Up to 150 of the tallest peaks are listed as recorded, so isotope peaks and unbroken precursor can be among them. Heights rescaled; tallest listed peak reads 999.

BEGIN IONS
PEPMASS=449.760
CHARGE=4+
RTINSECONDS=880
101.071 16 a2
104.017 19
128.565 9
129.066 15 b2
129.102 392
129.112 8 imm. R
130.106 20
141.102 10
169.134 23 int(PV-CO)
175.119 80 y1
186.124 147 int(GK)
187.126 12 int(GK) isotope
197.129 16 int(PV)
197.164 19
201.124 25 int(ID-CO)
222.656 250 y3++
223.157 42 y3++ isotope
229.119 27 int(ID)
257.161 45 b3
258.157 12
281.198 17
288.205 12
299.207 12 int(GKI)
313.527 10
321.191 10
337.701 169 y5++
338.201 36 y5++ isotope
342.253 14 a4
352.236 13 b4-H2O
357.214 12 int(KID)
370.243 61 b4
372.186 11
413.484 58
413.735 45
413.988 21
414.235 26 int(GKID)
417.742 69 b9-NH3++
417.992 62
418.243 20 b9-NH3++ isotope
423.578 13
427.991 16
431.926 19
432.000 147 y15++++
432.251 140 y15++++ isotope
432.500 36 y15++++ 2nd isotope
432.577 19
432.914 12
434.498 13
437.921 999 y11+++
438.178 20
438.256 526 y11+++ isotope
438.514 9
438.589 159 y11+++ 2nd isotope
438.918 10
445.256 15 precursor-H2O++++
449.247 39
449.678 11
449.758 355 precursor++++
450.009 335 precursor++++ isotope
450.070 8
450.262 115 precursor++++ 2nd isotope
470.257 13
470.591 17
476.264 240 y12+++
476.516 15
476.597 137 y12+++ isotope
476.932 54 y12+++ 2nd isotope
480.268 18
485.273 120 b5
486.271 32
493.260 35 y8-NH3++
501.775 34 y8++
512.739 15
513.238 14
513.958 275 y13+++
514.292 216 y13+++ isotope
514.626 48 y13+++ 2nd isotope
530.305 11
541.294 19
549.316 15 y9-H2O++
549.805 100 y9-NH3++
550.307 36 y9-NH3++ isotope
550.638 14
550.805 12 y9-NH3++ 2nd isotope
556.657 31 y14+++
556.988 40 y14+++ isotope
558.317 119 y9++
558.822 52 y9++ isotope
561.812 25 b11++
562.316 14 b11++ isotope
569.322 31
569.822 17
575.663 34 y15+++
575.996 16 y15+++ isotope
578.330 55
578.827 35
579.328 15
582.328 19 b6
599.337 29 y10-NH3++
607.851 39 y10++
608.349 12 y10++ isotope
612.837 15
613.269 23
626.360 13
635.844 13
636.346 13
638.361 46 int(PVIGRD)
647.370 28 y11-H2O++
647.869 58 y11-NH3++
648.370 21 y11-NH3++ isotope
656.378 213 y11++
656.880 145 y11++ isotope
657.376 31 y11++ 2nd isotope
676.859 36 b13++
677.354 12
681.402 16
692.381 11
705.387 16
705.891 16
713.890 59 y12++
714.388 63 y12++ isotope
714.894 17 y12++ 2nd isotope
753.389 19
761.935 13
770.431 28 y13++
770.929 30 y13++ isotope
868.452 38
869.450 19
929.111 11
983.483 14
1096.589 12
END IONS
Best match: AGKIDPVIGRDTEIRR
Confidence: firm, 99%
Modifications: none; Calculated mass: 1795.0064 Da; Share of listed intensity explained: 81%; Bond coverage: 11 of 15; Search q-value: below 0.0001; Residues the ladder does not order: G9-D11, T12-E13, I14-R15

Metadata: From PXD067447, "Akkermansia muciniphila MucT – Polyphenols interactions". The analysed material came from Akkermansia muciniphila ATCC BAA-835. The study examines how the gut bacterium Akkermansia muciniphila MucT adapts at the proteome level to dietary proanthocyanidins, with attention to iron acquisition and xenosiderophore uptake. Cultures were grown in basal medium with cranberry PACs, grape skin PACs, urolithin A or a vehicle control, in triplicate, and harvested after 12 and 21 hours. Conditions of this sample: strain: MucT (ATCC BAA-835); material: cells; medium: basal medium; treatment: vehicle control; time: 21 h. Digestion of the proteins employed trypsin. Instrument: Orbitrap Exploris 480 (fragmentation by HCD).